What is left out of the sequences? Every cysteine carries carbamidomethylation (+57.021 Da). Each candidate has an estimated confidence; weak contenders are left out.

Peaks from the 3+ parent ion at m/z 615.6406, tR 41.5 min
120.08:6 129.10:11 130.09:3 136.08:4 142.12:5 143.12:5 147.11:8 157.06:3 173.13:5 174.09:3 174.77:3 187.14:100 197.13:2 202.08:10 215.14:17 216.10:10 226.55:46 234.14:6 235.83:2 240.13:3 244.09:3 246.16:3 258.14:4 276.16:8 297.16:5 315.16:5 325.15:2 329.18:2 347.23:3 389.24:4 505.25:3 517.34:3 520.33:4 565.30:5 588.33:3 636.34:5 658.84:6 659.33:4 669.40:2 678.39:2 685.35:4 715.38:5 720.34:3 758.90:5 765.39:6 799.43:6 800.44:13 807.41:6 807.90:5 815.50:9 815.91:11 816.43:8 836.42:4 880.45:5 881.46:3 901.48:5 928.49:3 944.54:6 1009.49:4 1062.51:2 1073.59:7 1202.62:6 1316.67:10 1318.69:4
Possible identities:
1) LIHGVSASDEAEASMISK, probability 0.90
PTMs: none
Calculated mass: 1843.8986 Da
Mass error: +0.8 ppm
Bonds covered: 10 of 17
Observed mass: 1843.900 Da
Order taken from the database: L1-V5, S6-A7, S8-D9, S14-M15
What each peak is: y1-H2O at 129.10 | y1-NH3 at 130.09 | y1 at 147.11 | y2 at 234.14 | y3 at 347.23 | b10++ at 505.25 | b5 at 520.33 | y5 at 565.30 | y6 at 636.34 | b7 at 678.39 | y7 at 765.39 | y8 at 836.42 | b9 at 880.45 | b10 at 1009.49 | b11-H2O at 1062.51

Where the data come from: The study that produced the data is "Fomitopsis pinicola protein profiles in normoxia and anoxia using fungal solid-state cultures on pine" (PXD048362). Taxon: Fomitopsis pinicola. Proteolysis was carried out with trypsin. Instrument = Orbitrap Exploris 480.